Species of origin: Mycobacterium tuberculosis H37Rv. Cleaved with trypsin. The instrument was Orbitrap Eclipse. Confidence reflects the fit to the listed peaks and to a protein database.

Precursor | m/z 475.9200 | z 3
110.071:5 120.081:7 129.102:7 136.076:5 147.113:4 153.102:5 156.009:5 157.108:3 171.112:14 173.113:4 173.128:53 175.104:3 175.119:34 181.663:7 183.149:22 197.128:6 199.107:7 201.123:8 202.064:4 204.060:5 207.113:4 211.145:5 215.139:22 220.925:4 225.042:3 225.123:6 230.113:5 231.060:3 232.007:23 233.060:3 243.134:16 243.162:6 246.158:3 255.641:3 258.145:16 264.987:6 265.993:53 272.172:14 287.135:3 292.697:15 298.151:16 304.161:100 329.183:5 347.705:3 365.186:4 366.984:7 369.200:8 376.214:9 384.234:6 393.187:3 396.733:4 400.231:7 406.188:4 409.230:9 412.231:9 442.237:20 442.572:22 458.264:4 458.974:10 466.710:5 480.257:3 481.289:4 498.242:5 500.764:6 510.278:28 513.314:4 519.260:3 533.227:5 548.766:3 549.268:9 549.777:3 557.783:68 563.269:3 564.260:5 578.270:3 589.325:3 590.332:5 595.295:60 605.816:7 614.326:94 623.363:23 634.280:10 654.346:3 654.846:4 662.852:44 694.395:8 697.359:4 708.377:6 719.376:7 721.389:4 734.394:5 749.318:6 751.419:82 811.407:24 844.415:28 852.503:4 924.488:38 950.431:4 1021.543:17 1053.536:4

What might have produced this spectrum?
TPINRPLTNDER (99%)

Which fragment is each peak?
304.161 y2+, 614.326 y10++, 557.783 y9++, 662.852 y11++, 175.119 y1+, 844.415 y7+, 442.572 y11+++ 13C, 442.237 y11+++, 171.112 a2+, 634.280 y5+, 549.268 y9-NH3++, 605.816 y10-NH3++, 199.107 b2+, 500.764 y8++, 384.234 internal INR, 533.227 y4+, 481.289 internal PINR, 157.108 y1-H2O+, 287.135 y2-NH3+
Probably mixed in: SLGAITHPR [z=2] - 201.123 b2+, 258.145 b3+, 272.172 y2+, 329.183 b4+, 409.230 y3+, 510.278 y4+, 623.363 y5+, 694.395 y6+, 751.419 y7+